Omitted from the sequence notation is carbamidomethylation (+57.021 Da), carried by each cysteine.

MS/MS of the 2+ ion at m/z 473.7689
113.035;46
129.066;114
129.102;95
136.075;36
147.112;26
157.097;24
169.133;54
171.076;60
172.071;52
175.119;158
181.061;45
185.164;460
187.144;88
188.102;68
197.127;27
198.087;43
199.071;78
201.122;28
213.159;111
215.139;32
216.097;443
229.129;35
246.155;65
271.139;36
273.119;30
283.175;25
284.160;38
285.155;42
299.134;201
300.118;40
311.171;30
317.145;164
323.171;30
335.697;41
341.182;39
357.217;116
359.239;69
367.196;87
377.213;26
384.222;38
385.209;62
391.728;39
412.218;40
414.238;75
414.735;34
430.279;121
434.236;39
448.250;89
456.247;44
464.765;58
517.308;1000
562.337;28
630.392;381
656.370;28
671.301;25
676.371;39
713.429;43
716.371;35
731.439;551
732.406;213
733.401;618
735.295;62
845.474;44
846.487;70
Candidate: TNTISAIAR, probability 99%
Modified residues: none; Molecular formula: C39H71N13O14; Theoretical neutral mass: 945.5243 Da; Backbone bonds with an ion: 8 of 8; Observed mass: 945.523 Da; Residues whose order the peaks leave open: none
Identified fragments: 175.119 is y1; 246.155 is y2; 359.239 is y3; 430.279 is y4; 517.308 is y5; 630.392 is y6; 731.439 is y7; 845.474 is y8; 216.097 is b2; 317.145 is b3; 229.129 is y2-NH3; 713.429 is y7-H2O; 357.217 is y7-H2O++; 414.238 is y8-H2O++; 414.735 is y8-NH3++; 198.087 is b2-H2O; 199.071 is b2-NH3; 299.134 is b3-H2O; 300.118 is b3-NH3; 412.218 is b4-H2O; 188.102 is a2; 464.765 is prec-H2O++; 187.144 is int(TI-CO); 197.127 is int(TI-H2O); 201.122 is int(IS); 215.139 is int(TI)

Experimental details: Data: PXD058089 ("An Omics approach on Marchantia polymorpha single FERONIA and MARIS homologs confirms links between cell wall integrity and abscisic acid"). Organism(s): Marchantia polymorpha. Recorded for this sample: run type: fraction series; material: thallus with rhizoids; pooled conditions: Tak-1, Tak-2, Mpfer-1, Mpmri-1; extract: strong cation exchange fractionation; fraction: SCX fraction 5. Digestion was done with trypsin. Fragmentation by HCD; spectra measured on Q Exactive Plus.